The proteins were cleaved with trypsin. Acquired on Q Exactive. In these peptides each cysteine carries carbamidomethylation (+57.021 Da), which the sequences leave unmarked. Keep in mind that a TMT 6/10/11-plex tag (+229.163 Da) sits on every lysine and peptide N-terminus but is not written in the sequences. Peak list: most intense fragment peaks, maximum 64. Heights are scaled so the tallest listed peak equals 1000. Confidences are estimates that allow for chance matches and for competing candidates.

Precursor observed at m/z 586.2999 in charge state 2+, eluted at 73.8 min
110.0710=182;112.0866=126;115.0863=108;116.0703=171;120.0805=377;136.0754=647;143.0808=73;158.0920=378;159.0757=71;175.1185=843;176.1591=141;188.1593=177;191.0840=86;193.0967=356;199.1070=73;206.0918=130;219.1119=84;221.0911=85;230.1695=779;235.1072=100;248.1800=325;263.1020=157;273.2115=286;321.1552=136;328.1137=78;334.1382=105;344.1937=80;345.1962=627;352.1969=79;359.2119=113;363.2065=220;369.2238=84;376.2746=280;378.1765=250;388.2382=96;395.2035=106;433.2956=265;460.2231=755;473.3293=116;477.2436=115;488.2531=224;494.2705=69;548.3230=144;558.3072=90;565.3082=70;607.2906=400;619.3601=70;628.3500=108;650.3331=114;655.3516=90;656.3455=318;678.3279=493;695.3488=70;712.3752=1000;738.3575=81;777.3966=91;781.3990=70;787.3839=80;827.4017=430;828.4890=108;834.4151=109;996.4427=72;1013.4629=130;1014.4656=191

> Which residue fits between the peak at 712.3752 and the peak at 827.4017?
Observed difference: 115.0265. Matching residue: asparagine (N) with deamidation. Residue mass: 115.0269.

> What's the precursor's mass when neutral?
The calculation (m/z − 1.00728) × 2 returns 1170.585 Da.

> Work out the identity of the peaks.
175.1185 = y1 | 395.2035 = y3 | 494.2705 = y4 | 565.3082 = y5 | 712.3752 = y6 | 827.4017 = y7 | 345.1962 = b1 | 460.2231 = b2 | 607.2906 = b3 | 678.3279 = b4 | 777.3966 = b5 | 834.4151 = b6 | 158.0920 = y1-NH3 | 321.1552 = y2-NH3 | 378.1765 = y3-NH3 | 477.2436 = y4-NH3 | 695.3488 = y6-NH3 | 650.3331 = a4 | 193.0967 = int. GY-CO | 219.1119 = int. FA | 221.0911 = int. GY | 235.1072 = int. N[Deamidated]F-CO | 263.1020 = int. N[Deamidated]F | 334.1382 = int. N[Deamidated]FA | 112.0866 = immonium R-NH3 | 120.0805 = immonium F | 136.0754 = immonium Y | 230.1695 = cleaved tag

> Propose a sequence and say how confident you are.
N[Deamidated]N[Deamidated]FAVGYR, 99%

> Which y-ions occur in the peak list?
y1, y3, y4, y5, y6 and y7.